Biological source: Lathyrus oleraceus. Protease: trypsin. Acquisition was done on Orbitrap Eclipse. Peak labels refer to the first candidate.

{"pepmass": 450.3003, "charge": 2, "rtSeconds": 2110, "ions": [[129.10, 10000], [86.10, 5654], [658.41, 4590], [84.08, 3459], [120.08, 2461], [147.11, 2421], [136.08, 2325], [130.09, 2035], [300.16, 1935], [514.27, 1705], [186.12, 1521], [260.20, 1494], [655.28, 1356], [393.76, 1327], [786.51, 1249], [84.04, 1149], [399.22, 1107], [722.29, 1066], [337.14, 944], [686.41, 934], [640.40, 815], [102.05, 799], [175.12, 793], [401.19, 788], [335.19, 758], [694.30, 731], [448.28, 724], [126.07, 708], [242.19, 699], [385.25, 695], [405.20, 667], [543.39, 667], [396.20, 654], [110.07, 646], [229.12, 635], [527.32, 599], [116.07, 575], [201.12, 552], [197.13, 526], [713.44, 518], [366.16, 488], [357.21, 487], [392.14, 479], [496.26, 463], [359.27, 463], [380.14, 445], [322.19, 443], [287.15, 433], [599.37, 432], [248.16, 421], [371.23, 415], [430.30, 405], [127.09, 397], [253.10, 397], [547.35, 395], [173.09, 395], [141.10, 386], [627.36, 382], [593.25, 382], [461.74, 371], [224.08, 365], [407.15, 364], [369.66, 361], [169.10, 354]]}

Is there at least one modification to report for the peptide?
Negative.

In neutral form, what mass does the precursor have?
898.586 Da; that is (m/z − 1.00728) times 2.

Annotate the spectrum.
84.08 K-NH3 immonium
86.10 L/I immonium
129.10 y(1)-H2O
130.09 y(1)-NH3
147.11 y(1)
242.19 b(2)
260.20 y(2)
300.16 internal DLA
357.21 b(3)
359.27 y(3)
385.25 y(7)-NH3^2
393.76 y(7)^2
399.22 internal DLAV
430.30 y(4)
543.39 y(5)
640.40 b(6)
658.41 y(6)
786.51 y(7)

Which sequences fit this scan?
LKDLAVLK [very strong, 99%]

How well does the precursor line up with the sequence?
The calculated value is m/z 450.2999, and the resulting error is +1.0 ppm.

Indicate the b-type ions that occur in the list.
b2, b3 and b6.

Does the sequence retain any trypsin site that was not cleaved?
Uncut after K2; total 1.

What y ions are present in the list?
y1, y2, y3, y4, y5, y6 and y7.